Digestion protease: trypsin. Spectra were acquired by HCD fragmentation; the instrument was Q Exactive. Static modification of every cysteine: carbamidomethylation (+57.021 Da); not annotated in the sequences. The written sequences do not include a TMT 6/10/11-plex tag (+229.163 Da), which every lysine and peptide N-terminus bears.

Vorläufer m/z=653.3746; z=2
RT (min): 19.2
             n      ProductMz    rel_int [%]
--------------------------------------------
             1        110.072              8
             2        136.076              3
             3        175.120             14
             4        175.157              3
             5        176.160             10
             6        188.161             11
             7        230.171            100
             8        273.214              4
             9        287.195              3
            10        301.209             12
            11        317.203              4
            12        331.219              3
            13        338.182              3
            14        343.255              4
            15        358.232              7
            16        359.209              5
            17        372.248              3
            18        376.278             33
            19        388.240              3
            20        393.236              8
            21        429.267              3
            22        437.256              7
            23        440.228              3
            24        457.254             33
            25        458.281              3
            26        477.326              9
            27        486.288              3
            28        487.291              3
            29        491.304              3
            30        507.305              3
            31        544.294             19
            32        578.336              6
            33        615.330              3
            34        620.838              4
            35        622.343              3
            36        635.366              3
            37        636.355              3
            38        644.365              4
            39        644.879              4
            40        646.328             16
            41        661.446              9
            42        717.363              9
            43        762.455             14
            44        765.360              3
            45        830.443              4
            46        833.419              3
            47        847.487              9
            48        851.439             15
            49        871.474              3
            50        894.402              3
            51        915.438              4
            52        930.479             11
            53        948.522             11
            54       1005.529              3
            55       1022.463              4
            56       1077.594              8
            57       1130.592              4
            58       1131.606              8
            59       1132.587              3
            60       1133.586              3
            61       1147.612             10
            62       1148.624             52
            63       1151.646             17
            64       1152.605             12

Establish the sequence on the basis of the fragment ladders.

The precursor ion at m/z 653.3746 carries charge 2+, so its neutral mass is 1304.735 Da.

Reading from the C-terminal end, the y series starts at water plus a proton (19.018):
y1 376.278: +357.260 = K(+229.16)
y2 491.304: +115.026 = D
y3 578.336: +87.032 = S
y5 762.455: +184.119 = a gap that may be A + L/I (this step gives no order)
Between the last y ion and the whole peptide (MH+): 543.29 = a gap that may be Q + W, after taking off the terminal +229.16 (this step gives no order)

b series, N-terminal end first, starting from the mass of a proton (1.007):
b1 301.209: +300.202 = A with the terminal +229.16
b2 372.248: +71.039 = A
b3 429.267: +57.019 = G
b4 544.294: +115.027 = D
b5 615.330: +71.036 = A
b? 930.479: +315.149 = a gap of unknown composition
End of the b ladder to MH+ - H2O: 357.25 = K(+229.16)

Joining the ladders at b 615.330 and y 578.336: 113.08 = L/I

The spectrum is assigned to AAGDALSDK, calculated mass 1304.734 Da. The steps do not tell L from I, so the letters chosen there are not shown by the ladders.

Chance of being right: 0.99
Labelled peaks: 376.278 is y1, 491.304 is y2, 578.336 is y3, 762.455 is y5, 301.209 is b1, 372.248 is b2, 429.267 is b3, 544.294 is b4, 615.330 is b5, 930.479 is b8, 273.214 is a1, 644.365 is parent-H2O 2+, 230.171 is cleaved tag